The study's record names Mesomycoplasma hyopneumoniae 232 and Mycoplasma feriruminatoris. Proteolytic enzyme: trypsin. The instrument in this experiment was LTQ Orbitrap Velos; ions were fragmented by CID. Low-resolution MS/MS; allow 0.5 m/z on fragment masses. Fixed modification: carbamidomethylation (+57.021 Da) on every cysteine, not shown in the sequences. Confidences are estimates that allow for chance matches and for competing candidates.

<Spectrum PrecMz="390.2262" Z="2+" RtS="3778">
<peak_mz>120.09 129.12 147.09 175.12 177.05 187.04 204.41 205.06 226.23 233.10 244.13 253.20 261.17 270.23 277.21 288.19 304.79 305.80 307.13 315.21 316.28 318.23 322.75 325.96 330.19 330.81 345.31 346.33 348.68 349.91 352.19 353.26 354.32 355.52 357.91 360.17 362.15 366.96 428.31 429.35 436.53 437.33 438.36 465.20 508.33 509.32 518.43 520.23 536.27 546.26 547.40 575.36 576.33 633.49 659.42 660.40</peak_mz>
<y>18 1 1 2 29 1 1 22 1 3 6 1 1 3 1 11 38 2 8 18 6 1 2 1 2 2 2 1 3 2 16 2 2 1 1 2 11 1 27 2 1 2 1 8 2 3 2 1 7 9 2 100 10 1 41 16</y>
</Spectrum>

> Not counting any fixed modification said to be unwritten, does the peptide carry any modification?
No.

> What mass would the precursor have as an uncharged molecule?
In daltons, 778.438, from (m/z − 1.00728) × 2.

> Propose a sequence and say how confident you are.
GFFIAPK
Probability: 99%

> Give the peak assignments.
* 120.09 = immonium F
* 177.05 = a2
* 205.06 = b2
* 244.13 = y2
* 288.19 = y5++
* 315.21 = y3
* 352.19 = b3
* 353.26 = b3 13C
* 428.31 = y4
* 429.35 = y4 13C
* 437.33 = a4
* 465.20 = b4
* 536.27 = b5
* 575.36 = y5
* 576.33 = y5 13C

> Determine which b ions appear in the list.
b2, b3, b4 and b5.